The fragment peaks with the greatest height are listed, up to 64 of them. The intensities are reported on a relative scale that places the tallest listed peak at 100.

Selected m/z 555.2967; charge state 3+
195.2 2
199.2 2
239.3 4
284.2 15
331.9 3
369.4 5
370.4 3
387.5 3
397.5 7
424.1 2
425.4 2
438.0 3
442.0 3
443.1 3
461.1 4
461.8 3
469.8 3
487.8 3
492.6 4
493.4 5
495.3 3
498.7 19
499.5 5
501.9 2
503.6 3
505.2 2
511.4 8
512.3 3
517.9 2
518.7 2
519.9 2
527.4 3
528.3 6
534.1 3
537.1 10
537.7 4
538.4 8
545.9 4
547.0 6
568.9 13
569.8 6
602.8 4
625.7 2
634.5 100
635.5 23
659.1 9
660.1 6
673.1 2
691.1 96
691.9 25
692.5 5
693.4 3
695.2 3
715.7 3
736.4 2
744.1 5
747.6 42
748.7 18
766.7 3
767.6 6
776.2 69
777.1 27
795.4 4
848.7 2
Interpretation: LGLLMDM[+15.9949]TLKDIER
Certainty: 0.98
Formula: C71H126N18O23S2 | Calculated monoisotopic mass: 1662.8685 Da | Neutral mass: 1662.868 Da
Fragment assignments: y8++ at 511.4 | y9++ at 568.9 | y10++ at 634.5 | y11++ at 691.1 | y12++ at 747.6 | y12+++ at 498.7 | y13++ at 776.2 | b3 at 284.2 | b5 at 528.3

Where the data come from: Protease used: trypsin. Low-resolution MS/MS; allow 0.5 m/z on fragment masses.